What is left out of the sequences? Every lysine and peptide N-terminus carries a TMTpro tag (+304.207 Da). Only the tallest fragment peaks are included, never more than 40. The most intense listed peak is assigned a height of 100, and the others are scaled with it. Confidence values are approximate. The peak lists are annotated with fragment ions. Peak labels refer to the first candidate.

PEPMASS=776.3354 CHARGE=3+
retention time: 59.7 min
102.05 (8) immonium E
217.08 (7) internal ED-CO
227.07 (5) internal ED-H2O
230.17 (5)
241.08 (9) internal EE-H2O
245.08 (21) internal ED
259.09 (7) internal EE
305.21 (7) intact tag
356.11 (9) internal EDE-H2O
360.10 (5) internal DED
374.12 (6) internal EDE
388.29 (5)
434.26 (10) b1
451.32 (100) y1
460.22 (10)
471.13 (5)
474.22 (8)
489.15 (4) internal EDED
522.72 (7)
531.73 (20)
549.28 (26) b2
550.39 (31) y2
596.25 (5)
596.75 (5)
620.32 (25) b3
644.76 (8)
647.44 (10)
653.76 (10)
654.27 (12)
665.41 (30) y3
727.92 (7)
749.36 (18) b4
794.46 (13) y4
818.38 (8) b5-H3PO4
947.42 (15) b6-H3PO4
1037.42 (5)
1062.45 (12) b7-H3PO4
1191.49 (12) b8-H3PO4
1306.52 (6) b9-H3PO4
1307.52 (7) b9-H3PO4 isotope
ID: EDAES[Phospho]EDEDEEDVK
Match probability: 99%
Modified residues: phosphorylation on S5 | Elemental formula: C79[13C]14H146N17[15N]4O45P | Theoretical neutral mass: 2325.9870 Da | Matched intensity: 77% | Bonds covered: 8 of 13 | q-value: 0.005 | Measured neutral mass: 2325.984 Da | Stretches of unproven order: S5-E10

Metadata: Recorded for this sample: fraction: 1. Proteolytic enzyme: trypsin. How were the ions fragmented? By HCD.